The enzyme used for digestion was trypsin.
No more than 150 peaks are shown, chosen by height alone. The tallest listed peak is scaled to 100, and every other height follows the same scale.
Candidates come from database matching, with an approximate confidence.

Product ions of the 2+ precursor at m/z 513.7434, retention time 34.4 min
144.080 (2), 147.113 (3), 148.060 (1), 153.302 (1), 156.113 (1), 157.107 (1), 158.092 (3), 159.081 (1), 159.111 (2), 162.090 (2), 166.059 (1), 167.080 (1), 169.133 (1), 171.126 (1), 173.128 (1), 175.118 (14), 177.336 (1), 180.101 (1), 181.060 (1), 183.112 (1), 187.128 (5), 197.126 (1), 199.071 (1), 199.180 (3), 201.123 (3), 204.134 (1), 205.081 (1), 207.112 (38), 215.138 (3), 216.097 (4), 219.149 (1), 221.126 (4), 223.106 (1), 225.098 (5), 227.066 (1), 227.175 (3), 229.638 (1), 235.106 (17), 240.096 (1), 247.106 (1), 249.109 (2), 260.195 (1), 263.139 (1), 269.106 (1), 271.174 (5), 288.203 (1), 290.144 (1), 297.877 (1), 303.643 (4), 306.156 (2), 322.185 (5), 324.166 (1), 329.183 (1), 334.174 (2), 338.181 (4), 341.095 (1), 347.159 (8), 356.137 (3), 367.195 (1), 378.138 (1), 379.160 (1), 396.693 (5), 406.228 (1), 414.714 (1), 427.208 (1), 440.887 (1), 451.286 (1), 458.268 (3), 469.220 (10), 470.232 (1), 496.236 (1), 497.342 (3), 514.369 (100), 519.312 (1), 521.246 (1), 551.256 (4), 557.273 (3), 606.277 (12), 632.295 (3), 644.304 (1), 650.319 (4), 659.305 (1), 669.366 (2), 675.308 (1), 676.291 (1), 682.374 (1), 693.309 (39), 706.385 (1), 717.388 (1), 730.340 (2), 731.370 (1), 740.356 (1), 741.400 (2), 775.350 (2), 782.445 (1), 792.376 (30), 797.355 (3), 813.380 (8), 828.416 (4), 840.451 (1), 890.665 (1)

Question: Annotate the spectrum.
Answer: 693.309 = y5+, 207.112 = a2+, 792.376 = y6+, 235.106 = b2+, 175.118 = y1+, 606.277 = y4+, 469.220 = y3+, 347.159 = y5++, 225.098 = int. SH, 396.693 = y6++, 338.181 = y2+, 303.643 = y4++, 158.092 = y1-NH3+, 356.137 = int. SHM, 306.156 = int. VSH-H2O, 334.174 = b3+, 775.350 = y6-NH3+, 676.291 = y5-NH3+, 470.232 = y7++, 675.308 = y5-H2O+, 324.166 = int. VSH, 269.106 = int. HM, 157.107 = y1-H2O+

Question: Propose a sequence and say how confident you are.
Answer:
  SFVSHMYR: 0.99

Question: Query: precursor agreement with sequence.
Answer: That is an error of -3.0 ppm, since the calculated m/z is 513.7449.

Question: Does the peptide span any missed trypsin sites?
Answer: There are none.

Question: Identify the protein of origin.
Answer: Eukaryotic translation initiation factor 3 subunit L (Q8H152), residues 29 to 36; number of other genes with the same peptide: 6.